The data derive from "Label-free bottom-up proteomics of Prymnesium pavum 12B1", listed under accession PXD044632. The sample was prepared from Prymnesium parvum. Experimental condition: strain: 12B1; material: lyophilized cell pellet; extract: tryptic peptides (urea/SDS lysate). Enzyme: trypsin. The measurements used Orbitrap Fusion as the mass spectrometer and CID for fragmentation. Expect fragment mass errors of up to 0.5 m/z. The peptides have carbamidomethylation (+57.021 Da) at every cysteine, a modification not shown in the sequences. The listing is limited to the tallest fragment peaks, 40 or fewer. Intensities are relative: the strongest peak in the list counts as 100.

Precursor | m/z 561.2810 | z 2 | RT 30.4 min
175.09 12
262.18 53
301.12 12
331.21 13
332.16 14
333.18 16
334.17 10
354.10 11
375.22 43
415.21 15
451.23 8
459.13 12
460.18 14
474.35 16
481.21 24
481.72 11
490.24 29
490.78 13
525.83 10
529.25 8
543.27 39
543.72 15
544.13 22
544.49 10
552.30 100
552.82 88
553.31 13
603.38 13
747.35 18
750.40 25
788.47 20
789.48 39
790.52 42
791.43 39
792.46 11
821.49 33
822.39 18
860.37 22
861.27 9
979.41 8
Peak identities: y(1) at 175.09, y(2) at 262.18, y(3) at 375.22, y(4) at 474.35, y(5) at 603.38, y(6) at 750.40, y(7) at 821.49, y(9) at 979.41, y(9)++ at 490.24, y(10)++ at 525.83, b(4) at 301.12, b(8) at 747.35, b(9) at 860.37, b(5)-H2O at 354.10, p-H2O++ at 552.30, y(7) isotope at 822.39, b(9) isotope at 861.27
Interpretation: AAGTAM[Oxidation]EVISR
Posterior probability: 0.99
Other contenders: none close
Chemical formula: C45H80N14O17S | Calculated monoisotopic mass: 1120.5547 Da | Error: -6.4 ppm | Bonds covered: 9 of 10 | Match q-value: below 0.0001 | Protein: T-complex protein 1 subunit gamma (AB1Y20_007381, A0AB34IXD6) | Observed mass: 1120.547 Da